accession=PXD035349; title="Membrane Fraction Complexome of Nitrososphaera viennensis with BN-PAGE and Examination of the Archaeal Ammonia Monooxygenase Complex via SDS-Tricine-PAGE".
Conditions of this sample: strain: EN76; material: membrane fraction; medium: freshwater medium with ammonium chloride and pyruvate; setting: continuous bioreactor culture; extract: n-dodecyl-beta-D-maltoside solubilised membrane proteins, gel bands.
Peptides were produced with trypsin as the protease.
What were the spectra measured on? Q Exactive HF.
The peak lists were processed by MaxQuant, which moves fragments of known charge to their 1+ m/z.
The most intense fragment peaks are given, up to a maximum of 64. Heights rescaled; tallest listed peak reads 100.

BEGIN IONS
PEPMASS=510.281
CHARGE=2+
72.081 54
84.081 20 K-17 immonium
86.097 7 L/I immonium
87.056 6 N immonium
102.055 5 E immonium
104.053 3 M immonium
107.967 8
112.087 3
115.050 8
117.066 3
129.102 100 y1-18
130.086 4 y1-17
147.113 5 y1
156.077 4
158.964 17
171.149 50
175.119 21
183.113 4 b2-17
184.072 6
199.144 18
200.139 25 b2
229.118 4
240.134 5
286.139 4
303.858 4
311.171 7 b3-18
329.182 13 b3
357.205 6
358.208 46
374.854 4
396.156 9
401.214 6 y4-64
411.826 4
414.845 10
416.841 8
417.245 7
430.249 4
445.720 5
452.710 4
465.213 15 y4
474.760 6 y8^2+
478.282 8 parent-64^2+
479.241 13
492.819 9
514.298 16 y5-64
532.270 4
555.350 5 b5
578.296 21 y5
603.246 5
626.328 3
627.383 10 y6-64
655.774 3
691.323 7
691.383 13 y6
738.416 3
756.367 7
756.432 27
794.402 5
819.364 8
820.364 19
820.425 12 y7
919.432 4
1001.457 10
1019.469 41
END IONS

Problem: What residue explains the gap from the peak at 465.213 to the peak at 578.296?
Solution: They sit 113.083 apart, and that matches leucine or isoleucine (L/I) (residue mass 113.084).

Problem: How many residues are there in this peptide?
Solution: Its length is 9 residues.

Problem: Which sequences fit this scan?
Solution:
#1 AKEIIGNM[Oxidation]K, 99%

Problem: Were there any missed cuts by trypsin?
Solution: No cut occurred after K2, so the count is 1.

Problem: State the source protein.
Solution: Putative CPISPR-associated protein Cas7 (cas7-1, A0A060HS64), residues 77 to 85.